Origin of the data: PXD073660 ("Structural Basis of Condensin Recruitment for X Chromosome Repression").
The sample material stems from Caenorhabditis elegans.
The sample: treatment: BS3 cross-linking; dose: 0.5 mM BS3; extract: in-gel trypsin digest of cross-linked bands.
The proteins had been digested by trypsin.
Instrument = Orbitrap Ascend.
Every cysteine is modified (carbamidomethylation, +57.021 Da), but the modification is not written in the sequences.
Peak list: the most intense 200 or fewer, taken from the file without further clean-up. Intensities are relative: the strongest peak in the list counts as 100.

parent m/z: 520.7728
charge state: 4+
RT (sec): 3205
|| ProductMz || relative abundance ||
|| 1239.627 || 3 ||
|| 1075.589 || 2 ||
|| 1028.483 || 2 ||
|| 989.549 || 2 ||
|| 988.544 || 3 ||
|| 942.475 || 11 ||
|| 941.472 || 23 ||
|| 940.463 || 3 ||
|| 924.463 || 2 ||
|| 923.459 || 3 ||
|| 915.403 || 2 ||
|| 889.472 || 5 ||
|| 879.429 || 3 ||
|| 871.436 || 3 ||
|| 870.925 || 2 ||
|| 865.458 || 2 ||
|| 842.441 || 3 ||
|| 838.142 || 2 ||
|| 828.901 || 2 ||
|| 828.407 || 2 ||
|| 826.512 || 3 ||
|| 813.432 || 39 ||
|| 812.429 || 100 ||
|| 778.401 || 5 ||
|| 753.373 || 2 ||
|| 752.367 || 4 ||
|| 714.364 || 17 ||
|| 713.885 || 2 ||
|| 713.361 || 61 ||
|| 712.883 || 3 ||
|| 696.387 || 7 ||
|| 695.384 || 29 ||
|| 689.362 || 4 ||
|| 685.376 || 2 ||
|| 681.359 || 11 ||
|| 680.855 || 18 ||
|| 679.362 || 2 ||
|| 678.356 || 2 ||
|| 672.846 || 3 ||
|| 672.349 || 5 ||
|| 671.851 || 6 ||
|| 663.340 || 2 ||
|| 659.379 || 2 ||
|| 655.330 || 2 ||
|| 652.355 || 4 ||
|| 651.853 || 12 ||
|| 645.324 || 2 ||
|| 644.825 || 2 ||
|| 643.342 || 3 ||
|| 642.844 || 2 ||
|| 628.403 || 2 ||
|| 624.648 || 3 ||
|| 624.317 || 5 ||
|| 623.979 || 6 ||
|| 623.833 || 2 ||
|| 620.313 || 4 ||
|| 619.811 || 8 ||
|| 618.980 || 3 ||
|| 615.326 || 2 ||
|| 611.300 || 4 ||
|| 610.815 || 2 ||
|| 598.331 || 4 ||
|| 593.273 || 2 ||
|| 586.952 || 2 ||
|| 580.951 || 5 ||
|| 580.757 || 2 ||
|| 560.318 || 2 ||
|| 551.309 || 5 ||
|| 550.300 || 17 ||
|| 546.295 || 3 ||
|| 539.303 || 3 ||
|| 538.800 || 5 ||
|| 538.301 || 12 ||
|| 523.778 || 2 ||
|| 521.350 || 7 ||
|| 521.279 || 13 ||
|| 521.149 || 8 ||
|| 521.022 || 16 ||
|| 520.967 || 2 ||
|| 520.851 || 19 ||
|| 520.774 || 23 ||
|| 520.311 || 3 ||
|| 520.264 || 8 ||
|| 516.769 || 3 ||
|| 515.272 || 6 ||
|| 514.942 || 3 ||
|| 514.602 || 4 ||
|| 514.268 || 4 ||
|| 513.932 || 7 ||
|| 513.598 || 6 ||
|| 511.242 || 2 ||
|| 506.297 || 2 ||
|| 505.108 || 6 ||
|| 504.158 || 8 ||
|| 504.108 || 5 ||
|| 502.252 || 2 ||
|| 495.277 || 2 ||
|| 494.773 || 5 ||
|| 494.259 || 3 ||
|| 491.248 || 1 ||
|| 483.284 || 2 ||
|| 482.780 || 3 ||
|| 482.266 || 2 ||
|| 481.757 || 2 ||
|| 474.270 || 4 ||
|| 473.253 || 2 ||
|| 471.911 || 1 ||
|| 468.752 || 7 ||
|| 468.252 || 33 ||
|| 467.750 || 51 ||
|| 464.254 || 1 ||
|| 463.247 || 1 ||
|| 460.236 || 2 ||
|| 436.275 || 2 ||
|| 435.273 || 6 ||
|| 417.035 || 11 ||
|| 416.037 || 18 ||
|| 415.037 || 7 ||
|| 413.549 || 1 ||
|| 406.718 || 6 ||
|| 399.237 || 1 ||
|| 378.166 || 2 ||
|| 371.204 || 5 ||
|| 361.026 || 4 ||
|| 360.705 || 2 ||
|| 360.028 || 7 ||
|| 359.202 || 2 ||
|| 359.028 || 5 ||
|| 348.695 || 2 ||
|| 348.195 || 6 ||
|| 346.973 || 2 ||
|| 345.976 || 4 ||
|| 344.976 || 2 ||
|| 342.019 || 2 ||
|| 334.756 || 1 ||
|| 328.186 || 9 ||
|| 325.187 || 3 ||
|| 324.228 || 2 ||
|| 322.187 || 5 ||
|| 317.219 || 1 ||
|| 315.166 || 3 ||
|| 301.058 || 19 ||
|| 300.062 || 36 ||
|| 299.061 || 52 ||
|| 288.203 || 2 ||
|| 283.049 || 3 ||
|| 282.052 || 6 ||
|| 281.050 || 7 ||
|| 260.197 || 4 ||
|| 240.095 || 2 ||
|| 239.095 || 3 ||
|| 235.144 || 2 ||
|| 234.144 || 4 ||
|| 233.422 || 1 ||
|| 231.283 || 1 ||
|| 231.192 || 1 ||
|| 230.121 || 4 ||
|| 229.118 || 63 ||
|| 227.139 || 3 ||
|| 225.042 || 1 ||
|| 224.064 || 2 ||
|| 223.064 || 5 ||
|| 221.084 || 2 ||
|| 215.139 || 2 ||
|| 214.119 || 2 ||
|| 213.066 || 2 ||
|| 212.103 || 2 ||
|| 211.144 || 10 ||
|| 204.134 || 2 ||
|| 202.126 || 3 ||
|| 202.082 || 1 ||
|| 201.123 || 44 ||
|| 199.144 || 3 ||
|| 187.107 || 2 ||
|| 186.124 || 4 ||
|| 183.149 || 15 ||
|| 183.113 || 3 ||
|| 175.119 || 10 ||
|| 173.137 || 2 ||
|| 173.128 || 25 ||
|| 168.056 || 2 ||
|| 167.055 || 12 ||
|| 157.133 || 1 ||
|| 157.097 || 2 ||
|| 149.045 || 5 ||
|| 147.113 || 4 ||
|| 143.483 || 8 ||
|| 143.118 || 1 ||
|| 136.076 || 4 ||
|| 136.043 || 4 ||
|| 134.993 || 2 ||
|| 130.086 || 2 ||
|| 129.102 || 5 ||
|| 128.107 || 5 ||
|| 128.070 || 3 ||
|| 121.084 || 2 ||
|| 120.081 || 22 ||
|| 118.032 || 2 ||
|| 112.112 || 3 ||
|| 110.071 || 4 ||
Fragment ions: 147.113 y1 +K, 234.144 y2 +S, 371.204 y3 +H, 598.331 y5 +NI, 695.384 y6 +P, 348.195 y6^2, 842.441 y7 +F, 870.925 y15^2, 580.951 y15^3, 227.139 b2 +(ac)-LA, 482.266 b9^2, 546.295 b10^2 +Q, 619.811 b11^2 +M(ox), 129.102 y1-H2O, 130.086 y1-NH3, 678.356 y6-NH3, 473.253 b9-H2O^2, 610.815 b11-H2O^2, 611.300 b11-NH3^2, 128.107 a1, 199.144 a2, 520.774 prec^4, 110.071 immonium H, 120.081 immonium F, 121.084 immonium F 13C, 348.695 y6^2 13C, 521.022 prec^4 13C, 620.313 b11^2 13C, 696.387 y6 13C
Sequence: (ac)-LALTASHINQM(ox)FPNIHSK (tentative)